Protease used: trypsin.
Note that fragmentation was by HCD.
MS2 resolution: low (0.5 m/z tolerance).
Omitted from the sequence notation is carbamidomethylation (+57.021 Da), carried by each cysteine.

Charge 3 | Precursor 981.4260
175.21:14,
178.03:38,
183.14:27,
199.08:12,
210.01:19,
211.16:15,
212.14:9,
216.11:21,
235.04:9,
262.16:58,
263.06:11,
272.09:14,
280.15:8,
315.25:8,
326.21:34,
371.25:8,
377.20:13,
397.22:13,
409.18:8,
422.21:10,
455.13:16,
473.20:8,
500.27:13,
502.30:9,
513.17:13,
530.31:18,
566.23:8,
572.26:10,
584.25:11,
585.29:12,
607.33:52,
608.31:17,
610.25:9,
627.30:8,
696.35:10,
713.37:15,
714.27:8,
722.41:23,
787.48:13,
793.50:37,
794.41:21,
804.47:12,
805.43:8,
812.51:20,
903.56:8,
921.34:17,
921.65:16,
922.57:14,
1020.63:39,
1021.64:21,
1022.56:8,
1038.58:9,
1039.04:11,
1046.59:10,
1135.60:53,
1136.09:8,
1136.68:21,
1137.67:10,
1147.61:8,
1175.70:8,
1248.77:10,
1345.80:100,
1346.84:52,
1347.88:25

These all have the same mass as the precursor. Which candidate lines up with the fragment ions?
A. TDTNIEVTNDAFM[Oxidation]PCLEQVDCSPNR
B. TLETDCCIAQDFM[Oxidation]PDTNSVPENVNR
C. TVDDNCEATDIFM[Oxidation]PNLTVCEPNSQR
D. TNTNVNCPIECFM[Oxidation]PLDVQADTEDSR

Option D: TNTNVNCPIECFM[Oxidation]PLDVQADTEDSR. Count the b and y ions that match: 2 for A, 2 for B, 1 for C and 15 for D.

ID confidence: 0.99
Peak identities: 175.21 y1, 262.16 y2, 377.20 y3, 607.33 y5, 722.41 y6, 793.50 y7, 921.34 y8, 1020.63 y9, 1135.60 y10, 1248.77 y11, 1345.80 y12, 216.11 b2, 530.31 b5, 804.47 b7, 903.56 y8-H2O, 199.08 b2-NH3, 627.30 b6-NH3, 787.48 b7-NH3, 608.31 y5 M+1, 794.41 y7 M+1, 805.43 b7 M+1, 1346.84 y12 M+1